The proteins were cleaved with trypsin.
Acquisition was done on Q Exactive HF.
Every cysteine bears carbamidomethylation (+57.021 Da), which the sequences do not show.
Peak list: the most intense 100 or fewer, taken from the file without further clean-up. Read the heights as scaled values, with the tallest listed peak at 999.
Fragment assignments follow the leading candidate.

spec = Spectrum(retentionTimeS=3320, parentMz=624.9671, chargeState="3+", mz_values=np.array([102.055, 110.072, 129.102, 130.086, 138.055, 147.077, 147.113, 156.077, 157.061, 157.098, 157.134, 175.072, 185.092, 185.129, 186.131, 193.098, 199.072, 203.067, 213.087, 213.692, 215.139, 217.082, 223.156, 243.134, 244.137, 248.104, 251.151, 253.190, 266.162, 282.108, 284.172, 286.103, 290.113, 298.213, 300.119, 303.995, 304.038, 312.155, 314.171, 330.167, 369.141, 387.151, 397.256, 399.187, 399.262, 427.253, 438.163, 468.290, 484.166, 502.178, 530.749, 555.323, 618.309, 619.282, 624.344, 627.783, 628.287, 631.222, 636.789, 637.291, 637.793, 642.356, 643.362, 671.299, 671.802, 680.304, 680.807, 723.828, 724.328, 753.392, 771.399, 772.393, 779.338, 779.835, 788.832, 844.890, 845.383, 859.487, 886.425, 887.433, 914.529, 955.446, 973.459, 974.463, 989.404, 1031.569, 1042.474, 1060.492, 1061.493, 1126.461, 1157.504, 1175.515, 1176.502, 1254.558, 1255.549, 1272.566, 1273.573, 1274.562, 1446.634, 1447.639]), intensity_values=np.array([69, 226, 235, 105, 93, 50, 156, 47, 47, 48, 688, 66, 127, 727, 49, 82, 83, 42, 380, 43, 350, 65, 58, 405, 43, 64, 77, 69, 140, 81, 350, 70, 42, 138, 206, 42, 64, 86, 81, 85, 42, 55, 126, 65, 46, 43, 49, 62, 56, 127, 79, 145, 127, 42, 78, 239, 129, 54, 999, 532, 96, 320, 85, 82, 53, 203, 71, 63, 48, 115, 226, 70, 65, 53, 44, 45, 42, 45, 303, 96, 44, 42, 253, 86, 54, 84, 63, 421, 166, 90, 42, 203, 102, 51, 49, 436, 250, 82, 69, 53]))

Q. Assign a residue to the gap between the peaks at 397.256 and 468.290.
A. The spacing of 71.034 matches alanine (A), whose residue mass is 71.037.

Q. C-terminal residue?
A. K, lysine.

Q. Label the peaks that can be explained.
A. 147.113 -> y1; 284.172 -> y2; 397.256 -> y3; 468.290 -> y4; 555.323 -> y5; 642.356 -> y6; 771.399 -> y7; 886.425 -> y8; 973.459 -> y9; 1060.492 -> y10; 530.749 -> y10 2+; 1175.515 -> y11; 1272.566 -> y12; 636.789 -> y12 2+; 680.304 -> y13 2+; 1446.634 -> y14; 723.828 -> y14 2+; 844.890 -> y16 2+; 185.129 -> b2; 298.213 -> b3; 427.253 -> b4; 129.102 -> y1-H2O; 130.086 -> y1-NH3; 266.162 -> y2-H2O; 753.392 -> y7-H2O; 955.446 -> y9-H2O; 1042.474 -> y10-H2O; 1157.504 -> y11-H2O; 1254.558 -> y12-H2O; 627.783 -> y12-H2O 2+; 671.299 -> y13-H2O 2+; 779.338 -> y15-H2O 2+; 157.134 -> a2; 399.262 -> a4; 147.077 -> internal-SS-CO; 157.061 -> internal-SS-H2O; 157.098 -> internal-SP-CO; 175.072 -> internal-SS; 185.092 -> internal-SP; 199.072 -> internal-ES-H2O; 203.067 -> internal-DS; 213.087 -> internal-PD; 215.139 -> internal-LE-CO; 217.082 -> internal-ES; 223.156 -> internal-LH-CO; 243.134 -> internal-LE; 251.151 -> internal-LH; 282.108 -> internal-SPD-H2O; 300.119 -> internal-SPD; 312.155 -> internal-LES-H2O; 314.171 -> internal-ALE; 330.167 -> internal-LES; 387.151 -> internal-SSPD; 502.178 -> internal-PDSSD; 631.222 -> internal-PDSSDE; 102.055 -> immonium E; 110.072 -> immonium H; 186.131 -> b2 13C; 244.137 -> internal-LE 13C; 628.287 -> y12-H2O 2+ 13C; 637.291 -> y12 2+ 13C; 637.793 -> y12 2+ 13C2; 643.362 -> y6 13C; 671.802 -> y13-H2O 2+ 13C; 680.807 -> y13 2+ 13C; 724.328 -> y14 2+ 13C; 779.835 -> y15-H2O 2+ 13C; 887.433 -> y8 13C; 974.463 -> y9 13C; 1061.493 -> y10 13C; 1273.573 -> y12 13C; 1447.639 -> y14 13C

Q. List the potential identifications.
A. LALESSPDSSDESSALHK
Conf.: secure, 99%

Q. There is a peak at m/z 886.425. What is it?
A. The annotation at m/z 886.425 is y8, which stands for the last 8 residues (DESSALHK), charge 1+.

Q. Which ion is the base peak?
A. The peak at m/z 636.789 is the ion y12 2+, which here means the last 12 residues (PDSSDESSALHK), charge 2+.